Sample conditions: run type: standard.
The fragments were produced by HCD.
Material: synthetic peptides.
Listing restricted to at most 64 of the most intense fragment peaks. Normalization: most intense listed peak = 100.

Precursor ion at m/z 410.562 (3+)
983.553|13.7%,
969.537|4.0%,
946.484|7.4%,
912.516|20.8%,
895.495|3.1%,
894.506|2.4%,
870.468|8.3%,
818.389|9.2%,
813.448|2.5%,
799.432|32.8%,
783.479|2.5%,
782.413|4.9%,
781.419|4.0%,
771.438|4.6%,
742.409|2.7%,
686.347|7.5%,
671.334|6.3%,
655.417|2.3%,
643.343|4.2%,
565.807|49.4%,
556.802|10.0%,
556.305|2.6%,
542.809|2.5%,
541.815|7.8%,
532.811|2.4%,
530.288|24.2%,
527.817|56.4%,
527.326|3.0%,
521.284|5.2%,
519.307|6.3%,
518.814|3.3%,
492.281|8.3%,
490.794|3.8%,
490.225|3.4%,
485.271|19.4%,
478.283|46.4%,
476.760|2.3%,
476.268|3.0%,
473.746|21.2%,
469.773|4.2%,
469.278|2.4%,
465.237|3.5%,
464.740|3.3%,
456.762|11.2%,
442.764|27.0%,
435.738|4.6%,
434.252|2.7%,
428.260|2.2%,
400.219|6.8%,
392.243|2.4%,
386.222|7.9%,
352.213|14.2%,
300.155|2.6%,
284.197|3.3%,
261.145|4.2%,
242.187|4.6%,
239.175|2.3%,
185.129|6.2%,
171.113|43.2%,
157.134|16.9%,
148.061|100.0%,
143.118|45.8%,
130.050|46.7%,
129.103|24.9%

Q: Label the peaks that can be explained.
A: y1 (148.061); y2 (261.145); y7 (818.389); y8 (946.484); y8 2+ (473.746); y9 2+ (530.288); y10 2+ (565.807); b2 (171.113); b3 (284.197); b6 (655.417); b7 (783.479); b7 2+ (392.243); b8 (912.516); b8 2+ (456.762); b9 (969.537); b9 2+ (485.271); b10 2+ (541.815); y1-H2O (130.050); y3-H2O (300.155); y8-H2O 2+ (464.740); y8-NH3 2+ (465.237); y9-H2O 2+ (521.284); y10-H2O 2+ (556.802); b8-H2O (894.506); b8-NH3 (895.495); b9-H2O 2+ (476.268); b9-NH3 2+ (476.760); b10-H2O 2+ (532.811); a2 (143.118); int. AI-CO (157.134); int. AI (185.129); int. IK (242.187)

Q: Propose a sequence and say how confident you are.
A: VAIKDKQEGIE
How sure: 0.99